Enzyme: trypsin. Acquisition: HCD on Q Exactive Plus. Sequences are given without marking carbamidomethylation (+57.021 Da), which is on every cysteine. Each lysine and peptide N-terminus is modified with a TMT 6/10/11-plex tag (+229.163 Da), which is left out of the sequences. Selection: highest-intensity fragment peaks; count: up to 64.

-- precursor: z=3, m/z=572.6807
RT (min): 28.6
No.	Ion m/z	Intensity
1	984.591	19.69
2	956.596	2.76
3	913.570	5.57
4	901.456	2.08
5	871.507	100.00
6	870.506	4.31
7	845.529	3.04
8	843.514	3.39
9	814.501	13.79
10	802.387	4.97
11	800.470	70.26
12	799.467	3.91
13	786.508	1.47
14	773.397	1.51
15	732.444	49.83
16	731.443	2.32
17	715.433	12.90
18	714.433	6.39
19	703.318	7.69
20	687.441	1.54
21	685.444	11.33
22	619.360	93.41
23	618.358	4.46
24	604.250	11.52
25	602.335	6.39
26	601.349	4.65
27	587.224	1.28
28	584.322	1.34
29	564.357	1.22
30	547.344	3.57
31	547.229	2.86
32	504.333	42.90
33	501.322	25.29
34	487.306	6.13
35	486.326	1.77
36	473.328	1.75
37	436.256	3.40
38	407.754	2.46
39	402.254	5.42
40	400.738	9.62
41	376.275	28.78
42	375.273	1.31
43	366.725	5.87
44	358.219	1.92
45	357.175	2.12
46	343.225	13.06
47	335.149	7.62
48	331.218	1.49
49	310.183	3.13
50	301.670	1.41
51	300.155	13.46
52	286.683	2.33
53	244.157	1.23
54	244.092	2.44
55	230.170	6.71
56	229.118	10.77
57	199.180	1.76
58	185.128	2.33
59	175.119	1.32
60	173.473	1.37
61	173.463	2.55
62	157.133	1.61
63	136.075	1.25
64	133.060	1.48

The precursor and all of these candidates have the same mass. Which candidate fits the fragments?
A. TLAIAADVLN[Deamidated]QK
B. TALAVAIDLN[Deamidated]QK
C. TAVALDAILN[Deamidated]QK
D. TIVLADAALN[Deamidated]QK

Option C: TAVALDAILN[Deamidated]QK. Matched b and y ion counts: 9 for A, 11 for B, 14 for C and 9 for D.

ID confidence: 0.99
Peak identities:
376.275 y1
504.333 y2
619.360 y3
310.183 y3^2
732.444 y4
366.725 y4^2
845.529 y5
331.218 b1
402.254 b2
501.322 b3
685.444 b5
800.470 b6
871.507 b7
984.591 b8
486.326 y2-H2O
487.306 y2-NH3
244.157 y2-NH3^2
601.349 y3-H2O
602.335 y3-NH3
301.670 y3-NH3^2
714.433 y4-H2O
473.328 a3
843.514 a7
956.596 a8
157.133 AL-CO internal
185.128 AL internal
229.118 LD internal
244.092 N[Deamidated]Q internal
300.155 ALD internal
357.175 LN[Deamidated]Q internal
230.170 whole tag